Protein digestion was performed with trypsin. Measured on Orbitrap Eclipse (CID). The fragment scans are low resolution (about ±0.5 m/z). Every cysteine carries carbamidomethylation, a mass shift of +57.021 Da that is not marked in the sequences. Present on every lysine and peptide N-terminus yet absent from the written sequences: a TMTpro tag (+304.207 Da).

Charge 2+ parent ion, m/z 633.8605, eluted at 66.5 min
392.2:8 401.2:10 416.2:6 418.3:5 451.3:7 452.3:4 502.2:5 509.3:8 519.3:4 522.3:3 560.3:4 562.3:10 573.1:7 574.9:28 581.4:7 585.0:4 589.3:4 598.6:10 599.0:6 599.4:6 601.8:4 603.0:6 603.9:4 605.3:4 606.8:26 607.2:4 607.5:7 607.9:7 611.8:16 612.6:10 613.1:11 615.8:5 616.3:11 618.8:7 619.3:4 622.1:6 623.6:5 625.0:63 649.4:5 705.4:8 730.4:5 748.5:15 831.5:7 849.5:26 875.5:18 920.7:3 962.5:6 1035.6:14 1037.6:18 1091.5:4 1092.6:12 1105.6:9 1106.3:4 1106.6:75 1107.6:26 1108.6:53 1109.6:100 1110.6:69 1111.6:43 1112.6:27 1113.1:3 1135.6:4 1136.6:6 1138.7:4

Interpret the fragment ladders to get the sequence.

From precursor m/z 633.8605 and charge 2+, the neutral mass comes to 1265.706 Da.

y series, C-terminal residue first, counted from water plus a proton (19.018):
y? 418.3: +399.3 = an unread stretch
y? 519.3: +101.0 = T
y? 705.4: +186.1 = a gap consistent with W, or A + D, or E + G, or S + V
y? 875.5: +170.1 = a gap consistent with A + V, or G + L/I
Remainder from the last y ion to MH+: 391.2 = S with the terminal +304.21

From a start of one proton (1.007), the b ions read from the N-terminal end:
b1 392.2: +391.2 = S with the terminal +304.21
b3 562.3: +170.1 = a gap consistent with A + V, or G + L/I
b4 649.4: +87.1 = S
b5 748.5: +99.1 = V
b6 849.5: +101.0 = T
b7 1035.6: +186.1 = W
b8 1092.6: +57.0 = G
The gap from the last b ion to the whole peptide (MH+, less water) is 156.1, which corresponds to R

Result: S{170.1}SVTWGR, incomplete where a mass is shown.

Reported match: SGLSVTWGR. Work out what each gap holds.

170.1: GL, 170.106 by calculation
The peptide's calculated mass is 1265.705 Da.

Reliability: firm, 99%
Fragment annotation:
| m/z | ion |
|---|---|
| 392.2 | b1 |
| 418.3 | y3 |
| 502.2 | y4-NH3 |
| 519.3 | y4 |
| 562.3 | b3 |
| 625.0 | precursor-H2O²⁺ |
| 649.4 | b4 |
| 705.4 | y6 |
| 730.4 | b5-H2O |
| 748.5 | b5 |
| 831.5 | b6-H2O |
| 849.5 | b6 |
| 875.5 | y8 |
| 1035.6 | b7 |
| 1092.6 | b8 |